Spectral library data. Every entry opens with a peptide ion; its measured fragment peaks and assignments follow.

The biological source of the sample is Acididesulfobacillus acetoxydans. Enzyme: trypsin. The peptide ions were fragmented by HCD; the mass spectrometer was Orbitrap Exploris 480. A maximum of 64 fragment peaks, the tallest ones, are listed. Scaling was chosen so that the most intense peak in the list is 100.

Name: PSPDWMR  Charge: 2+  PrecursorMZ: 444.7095
- 104.0534/2 <imm M>
- 110.0719/64
- 112.0880/2 <imm R-NH3>
- 116.0713/2
- 120.0815/3
- 129.1027/5
- 130.0868/2
- 138.0675/3
- 145.0620/2
- 147.1142/4
- 157.0979/51 <a2>
- 157.1145/2
- 158.0936/3 <y1-NH3>
- 159.0929/4 <imm W>
- 167.0828/3 <b2-H2O>
- 173.0570/3
- 173.1299/3
- 175.1198/19 <y1>
- 185.0928/31 <b2>
- 213.0882/5 <int(PD)>
- 226.1212/2
- 228.1360/2
- 257.1411/13
- 260.1992/2
- 271.1784/3
- 285.1357/9
- 289.1358/2 <y2-NH3>
- 306.1604/3 <y2>
- 352.6649/38 <y5^2>
- 352.7207/2
- 359.1792/3
- 391.2407/3
- 396.1742/7
- 399.1653/4 <int(PDW)>
- 414.1782/2
- 463.2015/1
- 474.2852/7
- 475.2140/1 <y3-NH3>
- 488.2564/2
- 492.1497/2
- 492.2411/40 <y3>
- 504.3257/2
- 573.2791/1
- 585.3224/2
- 586.3016/2
- 590.2417/1 <y4-NH3>
- 600.2628/2
- 601.3448/1
- 603.3268/25
- 607.2685/26 <y4>
- 618.3660/12
- 686.3596/1
- 687.2994/4 <y5-NH3>
- 704.3221/100 <y5>
- 717.4327/3
- 733.3728/1
- 750.2259/2
- 750.3978/40
- 761.3506/2
- 773.3520/2
- 774.3262/1 <y6-NH3>
- 774.4792/2
- 791.3544/47 <y6>
- 801.3438/5
Certainty: high, 99%